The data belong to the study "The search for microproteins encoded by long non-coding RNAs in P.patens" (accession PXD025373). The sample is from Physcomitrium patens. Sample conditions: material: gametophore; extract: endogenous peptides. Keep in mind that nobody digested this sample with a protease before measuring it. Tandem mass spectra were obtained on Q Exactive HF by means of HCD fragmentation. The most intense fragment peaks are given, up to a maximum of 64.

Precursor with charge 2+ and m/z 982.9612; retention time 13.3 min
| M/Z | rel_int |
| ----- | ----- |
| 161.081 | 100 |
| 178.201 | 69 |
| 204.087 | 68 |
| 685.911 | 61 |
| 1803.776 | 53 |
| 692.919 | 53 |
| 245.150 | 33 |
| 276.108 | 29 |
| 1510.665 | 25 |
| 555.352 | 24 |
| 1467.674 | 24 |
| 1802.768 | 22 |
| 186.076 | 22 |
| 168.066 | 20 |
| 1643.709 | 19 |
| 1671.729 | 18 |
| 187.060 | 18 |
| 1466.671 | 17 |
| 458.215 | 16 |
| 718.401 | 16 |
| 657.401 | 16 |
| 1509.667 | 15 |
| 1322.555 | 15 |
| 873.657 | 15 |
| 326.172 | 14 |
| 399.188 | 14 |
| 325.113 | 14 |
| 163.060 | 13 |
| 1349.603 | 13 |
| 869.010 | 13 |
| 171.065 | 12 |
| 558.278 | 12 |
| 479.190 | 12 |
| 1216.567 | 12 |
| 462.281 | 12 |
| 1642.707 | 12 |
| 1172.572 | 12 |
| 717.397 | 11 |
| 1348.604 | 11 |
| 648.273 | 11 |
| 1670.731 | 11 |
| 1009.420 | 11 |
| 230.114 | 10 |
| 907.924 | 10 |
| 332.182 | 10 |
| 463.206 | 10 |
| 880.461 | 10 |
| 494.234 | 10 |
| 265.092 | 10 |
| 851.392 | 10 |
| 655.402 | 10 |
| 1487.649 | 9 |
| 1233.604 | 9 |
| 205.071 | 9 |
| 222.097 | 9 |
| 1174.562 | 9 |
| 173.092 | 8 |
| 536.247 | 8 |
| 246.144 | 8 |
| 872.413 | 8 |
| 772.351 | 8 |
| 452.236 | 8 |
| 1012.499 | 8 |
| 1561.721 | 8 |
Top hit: SAAADTSGATQDKASGAAGTVQ
Certainty: 0.60
Competing matches: none of these (prob. 0.40)
Observed mass: 1963.908 Da
Labelled peaks:
558.278 y(12)-17^2
1216.567 y(13)-17
230.114 b(3)
494.234 y(11)-17^2
851.392 b(20)-18^2
1233.604 y(13)
246.144 y(2)
772.351 b(18)-18^2
1561.721 b(18)